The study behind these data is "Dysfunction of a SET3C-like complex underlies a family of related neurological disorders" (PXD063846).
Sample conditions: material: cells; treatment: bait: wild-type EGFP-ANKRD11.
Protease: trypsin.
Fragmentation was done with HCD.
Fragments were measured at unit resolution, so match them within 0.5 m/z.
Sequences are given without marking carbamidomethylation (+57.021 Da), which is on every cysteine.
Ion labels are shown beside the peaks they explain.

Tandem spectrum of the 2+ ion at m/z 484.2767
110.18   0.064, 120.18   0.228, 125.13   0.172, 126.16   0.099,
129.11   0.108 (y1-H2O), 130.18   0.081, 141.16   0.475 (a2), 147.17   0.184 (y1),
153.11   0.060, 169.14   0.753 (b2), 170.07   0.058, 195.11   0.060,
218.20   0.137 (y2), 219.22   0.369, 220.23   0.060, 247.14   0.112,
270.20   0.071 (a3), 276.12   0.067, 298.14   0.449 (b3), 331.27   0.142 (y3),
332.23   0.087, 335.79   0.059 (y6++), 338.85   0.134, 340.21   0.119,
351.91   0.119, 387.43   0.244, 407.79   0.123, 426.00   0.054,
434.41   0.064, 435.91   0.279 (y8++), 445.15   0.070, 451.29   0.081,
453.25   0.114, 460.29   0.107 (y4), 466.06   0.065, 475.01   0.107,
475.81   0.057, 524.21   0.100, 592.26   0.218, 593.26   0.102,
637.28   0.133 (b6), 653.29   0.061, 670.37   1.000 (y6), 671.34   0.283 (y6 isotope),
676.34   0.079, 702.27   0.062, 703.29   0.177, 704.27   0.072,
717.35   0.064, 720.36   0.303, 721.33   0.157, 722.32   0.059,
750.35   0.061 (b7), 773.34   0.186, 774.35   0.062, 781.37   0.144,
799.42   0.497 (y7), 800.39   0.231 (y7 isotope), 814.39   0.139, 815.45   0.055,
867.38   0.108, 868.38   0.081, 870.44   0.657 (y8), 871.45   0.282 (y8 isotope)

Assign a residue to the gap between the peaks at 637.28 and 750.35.
With a residue mass of 113.08, leucine or isoleucine (L/I) matches the gap of 113.07.

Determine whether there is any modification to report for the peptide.
Negative.

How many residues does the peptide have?
Residue count: 9.

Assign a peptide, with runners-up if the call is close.
PAEPLELAK, very high

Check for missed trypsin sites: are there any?
There are none.

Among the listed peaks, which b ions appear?
b2, b3, b6 and b7.